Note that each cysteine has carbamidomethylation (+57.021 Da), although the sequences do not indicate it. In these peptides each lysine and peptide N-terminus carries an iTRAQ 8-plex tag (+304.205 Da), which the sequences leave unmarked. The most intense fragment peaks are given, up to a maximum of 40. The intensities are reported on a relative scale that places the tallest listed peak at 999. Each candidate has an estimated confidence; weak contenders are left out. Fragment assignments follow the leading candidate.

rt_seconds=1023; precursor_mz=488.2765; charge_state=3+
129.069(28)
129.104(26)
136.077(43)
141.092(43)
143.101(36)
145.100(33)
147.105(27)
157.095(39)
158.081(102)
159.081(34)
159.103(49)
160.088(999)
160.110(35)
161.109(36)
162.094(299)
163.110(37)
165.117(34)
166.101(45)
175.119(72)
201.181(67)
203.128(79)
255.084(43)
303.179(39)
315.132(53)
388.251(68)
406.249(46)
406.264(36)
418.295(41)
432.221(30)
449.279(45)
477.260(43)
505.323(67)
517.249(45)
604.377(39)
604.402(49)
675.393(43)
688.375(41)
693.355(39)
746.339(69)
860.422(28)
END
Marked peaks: 175.119 = y1 | 303.179 = y2 | 432.221 = y3 | 746.339 = y6 | 406.264 = b1 | 505.323 = b2 | 604.402 = b3
Hits:
#1 TVVIGEQEQR, good
Formula: C55[13C]7H107N18[15N]O21; Calculated monoisotopic mass: 1461.8094 Da; Explained intensity: 12%; Cleavages seen: 7 of 9; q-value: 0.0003; Protein: Protein prune homolog 2 (Prune2, Q52KR3); Position in protein: 2868-2877; Order not fixed by the main ion series: G5-Q7

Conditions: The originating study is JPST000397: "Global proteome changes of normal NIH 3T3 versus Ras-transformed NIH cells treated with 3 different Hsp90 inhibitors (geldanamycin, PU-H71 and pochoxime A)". Origin (species): Mus musculus. Sample conditions: material: cultured fibroblast cells; time: 24 h treatment; medium: DMEM with 10% fetal bovine serum; mixed in run: normal NIH-3T3 and Ras-transformed NIH-3T3 cells treated with vehicle (DMSO), geldanamycin, PU-H71 or pochoxime A. Protease for the digest: trypsin. Instrument of acquisition: TripleTOF 5600.